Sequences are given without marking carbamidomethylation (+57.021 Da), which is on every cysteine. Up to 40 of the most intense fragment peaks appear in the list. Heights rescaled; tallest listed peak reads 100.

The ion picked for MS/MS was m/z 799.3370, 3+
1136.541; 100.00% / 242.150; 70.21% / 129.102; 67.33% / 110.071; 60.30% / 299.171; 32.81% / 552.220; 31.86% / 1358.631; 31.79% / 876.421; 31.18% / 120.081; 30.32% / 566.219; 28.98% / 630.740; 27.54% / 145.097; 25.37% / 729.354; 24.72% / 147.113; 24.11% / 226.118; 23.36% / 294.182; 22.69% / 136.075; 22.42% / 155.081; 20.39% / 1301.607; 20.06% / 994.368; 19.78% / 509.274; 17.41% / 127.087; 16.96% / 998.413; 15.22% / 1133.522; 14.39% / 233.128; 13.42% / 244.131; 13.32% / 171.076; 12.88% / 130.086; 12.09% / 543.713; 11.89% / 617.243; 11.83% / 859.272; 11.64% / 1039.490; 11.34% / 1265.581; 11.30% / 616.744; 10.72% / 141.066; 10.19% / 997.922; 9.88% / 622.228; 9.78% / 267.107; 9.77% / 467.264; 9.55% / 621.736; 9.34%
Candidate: GTDKCACSNHEPYFGYSGAFK
Posterior probability: 99%
Modifications: only the fixed ones
Monoisotopic mass: 2394.9998 Da
Error: -4.4 ppm
Explained intensity: 60%
Bond coverage: 10 of 20
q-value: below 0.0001
Protein: Serotransferrin (TF, Q29443)
Location: 196-216
Protein's organism: Bos taurus
Matched peaks: 147.113 -> y1 +K, 294.182 -> y2 +F, 509.274 -> y5 +SGA, 729.354 -> y7 +GY, 876.421 -> y8 +F, 1039.490 -> y9 +Y, 1136.541 -> y10 +P, 1265.581 -> y11 +E, 997.922 -> y17 2+, 994.368 -> b9, 566.219 -> b10 2+ +H, 630.740 -> b11 2+ +E, 129.102 -> y1-H2O, 130.086 -> y1-NH3, 141.066 -> b2-H2O, 621.736 -> b11-H2O 2+, 622.228 -> b11-NH3 2+, 244.131 -> internal-DK, 267.107 -> internal-HE, 110.071 -> imm H, 120.081 -> imm F, 136.075 -> imm Y

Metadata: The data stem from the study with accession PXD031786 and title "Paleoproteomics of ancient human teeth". Organism: Homo sapiens. The sample: material: ancient tooth. The protease here was trypsin. Instrument used: Orbitrap Exploris 480.